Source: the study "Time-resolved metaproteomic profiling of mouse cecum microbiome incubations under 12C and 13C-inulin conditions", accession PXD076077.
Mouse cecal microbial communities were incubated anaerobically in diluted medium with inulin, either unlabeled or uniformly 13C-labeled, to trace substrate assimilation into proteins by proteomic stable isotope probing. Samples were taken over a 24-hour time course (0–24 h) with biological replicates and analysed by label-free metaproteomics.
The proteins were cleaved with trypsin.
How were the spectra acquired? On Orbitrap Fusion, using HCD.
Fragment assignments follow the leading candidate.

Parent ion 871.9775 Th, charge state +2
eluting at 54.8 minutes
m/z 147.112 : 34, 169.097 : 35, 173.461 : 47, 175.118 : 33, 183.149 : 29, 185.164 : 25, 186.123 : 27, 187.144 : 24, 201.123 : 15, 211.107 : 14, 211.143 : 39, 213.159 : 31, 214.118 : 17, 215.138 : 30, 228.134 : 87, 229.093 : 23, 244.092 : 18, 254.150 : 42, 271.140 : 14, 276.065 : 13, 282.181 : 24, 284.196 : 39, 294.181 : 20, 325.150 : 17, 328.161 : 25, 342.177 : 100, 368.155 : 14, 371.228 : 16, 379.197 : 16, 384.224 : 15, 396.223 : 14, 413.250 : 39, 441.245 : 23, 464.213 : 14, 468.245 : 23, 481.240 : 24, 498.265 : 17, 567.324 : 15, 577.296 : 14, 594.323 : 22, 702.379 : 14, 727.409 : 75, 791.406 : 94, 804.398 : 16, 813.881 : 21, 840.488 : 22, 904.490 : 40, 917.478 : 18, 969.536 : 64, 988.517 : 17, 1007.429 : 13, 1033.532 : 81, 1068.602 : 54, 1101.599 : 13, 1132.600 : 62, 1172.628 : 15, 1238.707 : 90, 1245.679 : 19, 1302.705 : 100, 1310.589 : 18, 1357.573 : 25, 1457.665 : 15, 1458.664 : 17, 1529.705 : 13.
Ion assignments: y(1) +R 175.118, y(7) 791.406, y(10) +IEV 1132.600, y(11) +L 1245.679, y(12) +G 1302.705, b(2) +IN 228.134, b(3) +N 342.177, b(4) +V 441.245, b(5) +G 498.265, y(7)-CH4SO 727.409, y(10)-CH4SO 1068.602, y(12)-CH4SO 1238.707, b(2)-NH3 211.107, b(3)-NH3 325.150, b(5)-NH3 481.240, b(6)-NH3 594.323, a(4) 413.250, internal NVG 271.140, internal GLI 284.196, internal NNV 328.161, internal NVGL 384.224
Assignment: INNVGLIEVPM[Oxidation]GTTLR
Posterior probability: 90%
PTMs: oxidation on M11
Chemical formula: C75H131N21O24S
Theoretical neutral mass: 1741.9397 Da
Backbone bonds with an ion: 7 of 15
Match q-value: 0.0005